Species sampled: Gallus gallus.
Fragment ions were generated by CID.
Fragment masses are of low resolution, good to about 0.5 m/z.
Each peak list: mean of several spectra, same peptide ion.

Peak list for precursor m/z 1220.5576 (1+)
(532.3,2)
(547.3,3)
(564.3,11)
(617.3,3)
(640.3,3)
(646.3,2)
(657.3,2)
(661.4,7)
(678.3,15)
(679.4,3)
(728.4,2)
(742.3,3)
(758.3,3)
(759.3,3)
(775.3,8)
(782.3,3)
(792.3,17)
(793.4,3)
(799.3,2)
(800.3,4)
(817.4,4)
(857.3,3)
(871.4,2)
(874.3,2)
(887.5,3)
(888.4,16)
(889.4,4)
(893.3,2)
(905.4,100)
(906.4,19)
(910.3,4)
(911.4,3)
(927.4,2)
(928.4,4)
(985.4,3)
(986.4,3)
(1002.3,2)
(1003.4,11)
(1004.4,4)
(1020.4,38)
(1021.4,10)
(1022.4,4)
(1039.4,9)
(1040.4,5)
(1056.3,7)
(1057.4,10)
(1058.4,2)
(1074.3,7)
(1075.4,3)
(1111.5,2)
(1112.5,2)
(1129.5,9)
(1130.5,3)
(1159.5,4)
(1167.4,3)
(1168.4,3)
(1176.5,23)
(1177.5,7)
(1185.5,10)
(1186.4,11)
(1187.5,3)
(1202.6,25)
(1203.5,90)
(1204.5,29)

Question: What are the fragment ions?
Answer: y4 (564.3), y5 (678.3), y6 (792.3), y7 (905.4), y8 (1020.4), y7-NH3 (888.4), y8-NH3 (1003.4), precursor-H2O (1202.6), precursor-NH3 (1203.5), y5 M+1 (679.4), y6 M+1 (793.4), y7-NH3 M+1 (889.4), y7 M+1 (906.4), y8-NH3 M+1 (1004.4), y8 M+1 (1021.4)

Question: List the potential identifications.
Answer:
1) TVDLNNC[+57.0215]QEK (confident, 99%)

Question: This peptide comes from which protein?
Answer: Vitellogenin-2 (VTG2, P02845), residues 182 to 191.